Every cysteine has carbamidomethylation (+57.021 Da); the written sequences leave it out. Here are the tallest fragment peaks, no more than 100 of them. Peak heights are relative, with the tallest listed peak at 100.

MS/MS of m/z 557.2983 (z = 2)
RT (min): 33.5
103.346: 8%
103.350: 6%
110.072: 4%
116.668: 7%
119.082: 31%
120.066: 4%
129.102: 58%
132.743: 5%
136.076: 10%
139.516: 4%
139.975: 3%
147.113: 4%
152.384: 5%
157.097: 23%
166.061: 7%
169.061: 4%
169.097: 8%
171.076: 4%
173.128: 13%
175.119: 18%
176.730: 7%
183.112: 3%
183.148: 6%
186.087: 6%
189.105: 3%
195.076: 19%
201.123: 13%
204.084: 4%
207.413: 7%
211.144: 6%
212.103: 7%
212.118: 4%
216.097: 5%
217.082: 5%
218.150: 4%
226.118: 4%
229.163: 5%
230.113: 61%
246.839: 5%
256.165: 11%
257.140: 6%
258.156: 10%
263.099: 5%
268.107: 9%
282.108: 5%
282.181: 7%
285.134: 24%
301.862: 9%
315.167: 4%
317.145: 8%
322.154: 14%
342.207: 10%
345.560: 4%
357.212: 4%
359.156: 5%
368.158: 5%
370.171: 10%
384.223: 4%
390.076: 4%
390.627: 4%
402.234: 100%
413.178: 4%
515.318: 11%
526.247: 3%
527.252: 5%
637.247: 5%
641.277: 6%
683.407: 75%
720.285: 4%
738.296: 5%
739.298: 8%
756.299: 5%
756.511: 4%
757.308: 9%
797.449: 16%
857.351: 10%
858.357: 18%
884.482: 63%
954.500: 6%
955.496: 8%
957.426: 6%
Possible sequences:
#1 TQSNPALPSAK - 0.99
Modified residues: none
Formula: C47H80N14O17
Monoisotopic mass: 1112.5826 Da
Mass error: -0.5 ppm
Explained intensity: 52%
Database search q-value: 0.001
Protein's organism: Stylophora pistillata
Peak labels: 147.113 y1, 218.150 y2, 402.234 y4, 515.318 y5, 683.407 y7, 342.207 y7^2, 797.449 y8, 884.482 y9, 230.113 b2, 317.145 b3, 129.102 y1-H2O, 201.123 y2-NH3, 384.223 y4-H2O, 212.103 b2-H2O, 413.178 b4-H2O, 169.097 internal PA, 183.148 internal LP-CO, 211.144 internal LP, 216.097 internal QS, 282.181 internal PAL, 370.171 internal SNPA

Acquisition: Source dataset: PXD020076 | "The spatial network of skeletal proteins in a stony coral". Derived from Stylophora pistillata. Experimental condition: material: skeleton (cleaned skeletal powder); treatment: BS3 cross-linking; extract: EDTA-soluble skeletal organic matrix. Digest: trypsin. The instrument used was Q Exactive HF.